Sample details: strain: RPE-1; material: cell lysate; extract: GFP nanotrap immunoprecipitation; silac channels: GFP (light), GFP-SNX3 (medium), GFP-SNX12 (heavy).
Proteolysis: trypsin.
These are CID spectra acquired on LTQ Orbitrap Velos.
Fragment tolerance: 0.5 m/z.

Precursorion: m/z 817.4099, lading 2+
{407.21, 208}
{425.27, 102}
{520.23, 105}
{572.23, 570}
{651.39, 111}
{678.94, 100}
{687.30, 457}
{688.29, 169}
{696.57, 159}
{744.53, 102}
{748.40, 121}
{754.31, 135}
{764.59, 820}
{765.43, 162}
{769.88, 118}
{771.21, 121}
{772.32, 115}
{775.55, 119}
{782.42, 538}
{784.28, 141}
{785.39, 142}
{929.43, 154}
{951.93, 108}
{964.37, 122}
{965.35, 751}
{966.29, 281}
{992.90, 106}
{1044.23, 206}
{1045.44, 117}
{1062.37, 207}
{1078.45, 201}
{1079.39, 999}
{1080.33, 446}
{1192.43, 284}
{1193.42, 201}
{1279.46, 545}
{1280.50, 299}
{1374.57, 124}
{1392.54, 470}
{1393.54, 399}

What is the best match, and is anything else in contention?
QILSLNYDDSTAAGR[Label:13C(6)15N(4)]
Probability correct: 99%
Other possibilities: none

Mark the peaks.
425.27  b4-NH3
572.23  y6
651.39  b6-H2O
687.30  y7
688.29  y7 13C
784.28  y8-H2O
929.43  b8-H2O
965.35  y9
966.29  y9 13C
1062.37  b9
1079.39  y10
1080.33  y10 13C
1192.43  y11
1193.42  y11 13C
1279.46  y12
1280.50  y12 13C
1374.57  b13-H2O or y13-H2O
1392.54  y13
1393.54  y13 13C

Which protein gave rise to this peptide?
WASH complex subunit 5 (WASHC5, Q12768), residues 482 to 496.

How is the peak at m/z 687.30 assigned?
The ion at m/z 687.30 is y7, corresponding to the last 7 residues (DSTAAGR), charge 1+.